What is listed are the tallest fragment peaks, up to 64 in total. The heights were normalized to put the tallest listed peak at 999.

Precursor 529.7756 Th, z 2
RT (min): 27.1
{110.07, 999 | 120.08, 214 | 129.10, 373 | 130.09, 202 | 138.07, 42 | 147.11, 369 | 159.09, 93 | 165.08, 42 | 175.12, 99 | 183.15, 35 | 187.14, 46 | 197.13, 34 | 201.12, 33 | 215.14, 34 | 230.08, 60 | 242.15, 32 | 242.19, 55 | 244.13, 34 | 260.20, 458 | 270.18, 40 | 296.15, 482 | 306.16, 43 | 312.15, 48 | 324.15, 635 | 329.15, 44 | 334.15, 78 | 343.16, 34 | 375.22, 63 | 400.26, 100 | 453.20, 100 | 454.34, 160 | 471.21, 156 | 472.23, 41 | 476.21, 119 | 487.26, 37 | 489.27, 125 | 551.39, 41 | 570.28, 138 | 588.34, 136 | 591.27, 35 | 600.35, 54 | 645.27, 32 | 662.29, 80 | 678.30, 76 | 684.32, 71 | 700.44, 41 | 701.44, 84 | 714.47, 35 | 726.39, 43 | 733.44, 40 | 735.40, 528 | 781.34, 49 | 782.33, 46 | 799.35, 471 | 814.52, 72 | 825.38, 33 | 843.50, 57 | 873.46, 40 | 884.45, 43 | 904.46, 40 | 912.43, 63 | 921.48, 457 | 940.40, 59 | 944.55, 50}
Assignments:
ion	m/z
immonium H	110.07
immonium F	120.08
y1-H2O	129.10
y1-NH3	130.09
y1	147.11
immonium W	159.09
internal ND	230.08
y2	260.20
a2	296.15
b2	324.15
internal VND	329.15
b5-NH3++	334.15
internal NDL	343.16
y3	375.22
b3-H2O	453.20
b3	471.21
internal FVND	476.21
y4	489.27
b4	570.28
y5	588.34
b5	684.32
y6	735.40
b6-H2O	781.34
b6-NH3	782.33
b6	799.35
a7	884.45
y7-NH3	904.46
b7	912.43
y7	921.48
Leading candidate: HWFVNDLK [99%]
Modifications: none; Chemical formula: C51H71N13O12; Precursor mass error: +2.0 ppm; Intensity explained: 78%; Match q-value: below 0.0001; Protein match: Glucose-methanol-choline oxidoreductase (Celly_1667, F0RAT5); Location: 93-100
Probable second peptide in the scan: KIIVPVDFSDQSNK, charge 3, m/z 530.62; its peaks: b2 242.19, b4 454.34, b5 551.39, y5 591.27, y7 825.38, y8 940.40

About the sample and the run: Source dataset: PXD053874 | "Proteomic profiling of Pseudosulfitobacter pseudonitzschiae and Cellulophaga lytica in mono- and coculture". The study's record names Cellulophaga lytica and Pseudosulfitobacter pseudonitzschiae. The digesting enzyme was trypsin. Instrument: Orbitrap Exploris 480; fragmentation: HCD.